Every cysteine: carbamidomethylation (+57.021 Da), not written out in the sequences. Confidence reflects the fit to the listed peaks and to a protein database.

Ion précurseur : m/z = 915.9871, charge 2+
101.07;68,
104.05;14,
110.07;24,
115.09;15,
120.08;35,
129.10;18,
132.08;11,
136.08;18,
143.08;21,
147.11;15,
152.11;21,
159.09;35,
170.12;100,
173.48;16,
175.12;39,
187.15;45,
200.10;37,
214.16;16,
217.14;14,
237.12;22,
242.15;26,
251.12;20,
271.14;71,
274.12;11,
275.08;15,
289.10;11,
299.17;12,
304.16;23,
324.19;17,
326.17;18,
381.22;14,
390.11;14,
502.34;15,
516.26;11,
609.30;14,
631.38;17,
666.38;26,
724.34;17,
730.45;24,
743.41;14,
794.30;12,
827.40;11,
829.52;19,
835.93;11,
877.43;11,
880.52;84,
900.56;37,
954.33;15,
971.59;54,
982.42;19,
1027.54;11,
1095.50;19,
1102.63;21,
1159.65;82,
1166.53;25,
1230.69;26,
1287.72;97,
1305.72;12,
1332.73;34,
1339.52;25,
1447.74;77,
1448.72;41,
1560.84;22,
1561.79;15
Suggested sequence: AAQLCGAGMAAVVEK[+86.0368]IR - strong, 90%
Modifications: hydroxyisobutyrylation on K15; Formula: C77H135N23O24S2; Theoretical neutral mass: 1829.9492 Da; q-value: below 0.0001; Protein match: Hexokinase-1 (Hk1, P17710); Location: 886-902; Measured neutral mass: 1829.960 Da; Order not shown by the fragments: K15-I16
Annotated peaks: 101.07 = imm Q, 104.05 = imm M, 115.09 = a2, 143.08 = b2, 175.12 = y1, 242.15 = int. AAV, 271.14 = b3, 274.12 = int. MAA, 289.10 = int. CGA, 502.34 = y3, 631.38 = y4, 730.45 = y5, 829.52 = y6, 835.93 = y15-H2O(2+), 900.56 = y7, 971.59 = y8, 1102.63 = y9, 1159.65 = y10, 1230.69 = y11, 1287.72 = y12, 1447.74 = y13, 1560.84 = y14

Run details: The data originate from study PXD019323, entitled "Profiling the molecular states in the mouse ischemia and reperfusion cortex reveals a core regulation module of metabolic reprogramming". The sample was obtained from Mus musculus. The sample was digested using trypsin. Setup: Q Exactive Plus, HCD.